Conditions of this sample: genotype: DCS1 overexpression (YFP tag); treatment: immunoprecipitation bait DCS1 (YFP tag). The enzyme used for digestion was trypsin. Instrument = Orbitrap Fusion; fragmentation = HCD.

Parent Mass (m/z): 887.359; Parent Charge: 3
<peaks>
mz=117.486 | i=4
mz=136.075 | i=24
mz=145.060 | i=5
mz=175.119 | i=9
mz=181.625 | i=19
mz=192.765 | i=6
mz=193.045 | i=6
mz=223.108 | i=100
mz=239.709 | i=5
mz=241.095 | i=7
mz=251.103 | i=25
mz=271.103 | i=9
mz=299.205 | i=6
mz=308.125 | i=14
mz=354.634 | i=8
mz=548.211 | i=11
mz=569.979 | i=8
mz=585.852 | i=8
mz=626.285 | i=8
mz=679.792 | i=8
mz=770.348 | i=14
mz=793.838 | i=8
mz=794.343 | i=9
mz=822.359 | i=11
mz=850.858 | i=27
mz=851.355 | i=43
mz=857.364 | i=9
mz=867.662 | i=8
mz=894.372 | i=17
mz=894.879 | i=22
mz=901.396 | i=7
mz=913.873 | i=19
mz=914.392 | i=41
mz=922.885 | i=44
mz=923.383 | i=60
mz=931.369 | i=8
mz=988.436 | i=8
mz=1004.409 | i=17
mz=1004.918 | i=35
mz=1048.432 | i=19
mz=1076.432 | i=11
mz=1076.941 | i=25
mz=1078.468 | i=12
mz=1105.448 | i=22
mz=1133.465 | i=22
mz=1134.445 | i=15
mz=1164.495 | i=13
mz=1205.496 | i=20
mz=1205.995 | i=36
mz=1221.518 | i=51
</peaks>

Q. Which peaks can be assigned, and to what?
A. y1 +R 175.119 | y6 626.285 | y8 +GS 770.348 | y9 +S 857.364 | y10 +G 914.392 | y12 +SY 1164.495 | y13 +G 1221.518 | y14²⁺ +H 679.792 | y18²⁺ 793.838 | y19²⁺ +G 822.359 | y20²⁺ +G 850.858 | y21²⁺ +S 894.372 | y22²⁺ +G 922.885 | y23²⁺ +Y 1004.409 | y25²⁺ +GS 1076.432 | y27²⁺ +GG 1133.465 | y29²⁺ +GS 1205.496 | b2 +SY 251.103 | b3 +G 308.125 | y22-H2O²⁺ 913.873 | b7-H2O 548.211 | a2 223.108 | internal GS 145.060 | imm. Y 136.075 | y18²⁺ isotope 794.343 | y20²⁺ isotope 851.355 | y21²⁺ isotope 894.879 | y22²⁺ isotope 923.383 | y23²⁺ isotope 1004.918 | y25²⁺ isotope 1076.941 | y29²⁺ isotope 1205.995

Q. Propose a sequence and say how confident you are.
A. SYGSGGGSYGSGGGGGGHGSYGSGSSSGGYR 0.99

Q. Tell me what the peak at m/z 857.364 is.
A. m/z 857.364 = y9; the last 9 residues (SGSSSGGYR), charge 1+.

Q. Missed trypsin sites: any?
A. None.

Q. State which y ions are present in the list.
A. y1, y6, y8, y9, y10, y12, y13, y14, y18, y19, y20, y21, y22, y23, y25, y27 and y29.